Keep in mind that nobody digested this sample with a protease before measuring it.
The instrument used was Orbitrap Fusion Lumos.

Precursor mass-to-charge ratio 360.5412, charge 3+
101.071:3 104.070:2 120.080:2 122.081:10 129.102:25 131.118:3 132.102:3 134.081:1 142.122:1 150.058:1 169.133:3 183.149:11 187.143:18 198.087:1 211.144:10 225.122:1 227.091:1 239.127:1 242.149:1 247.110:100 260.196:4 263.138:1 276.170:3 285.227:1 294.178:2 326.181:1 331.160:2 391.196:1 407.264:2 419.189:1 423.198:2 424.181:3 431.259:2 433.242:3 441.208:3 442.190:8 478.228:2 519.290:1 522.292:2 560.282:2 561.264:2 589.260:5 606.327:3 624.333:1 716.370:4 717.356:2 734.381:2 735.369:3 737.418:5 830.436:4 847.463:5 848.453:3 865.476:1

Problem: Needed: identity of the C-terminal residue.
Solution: Leucine or isoleucine (L/I).

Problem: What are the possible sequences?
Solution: TLQSKDFKL, probability 0.99

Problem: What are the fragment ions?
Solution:
mz,ion
101.071,Q immonium
120.080,F immonium
132.102,y1
187.143,a2
260.196,y2
407.264,y3
433.242,y7++
522.292,y4
737.418,y6
847.463,y7-H2O
848.453,y7-NH3
865.476,y7

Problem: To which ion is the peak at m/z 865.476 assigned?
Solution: Ion y7 is the peak at m/z 865.476: the last 7 residues (QSKDFKL), charge 1+.

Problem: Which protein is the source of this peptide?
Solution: Filamin A-interacting protein 1-like (FILIP1L, Q4L180, Homo sapiens), residues 407 to 415.

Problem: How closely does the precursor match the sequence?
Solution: Compared with the calculated m/z (360.5414), the error amounts to -0.5 ppm.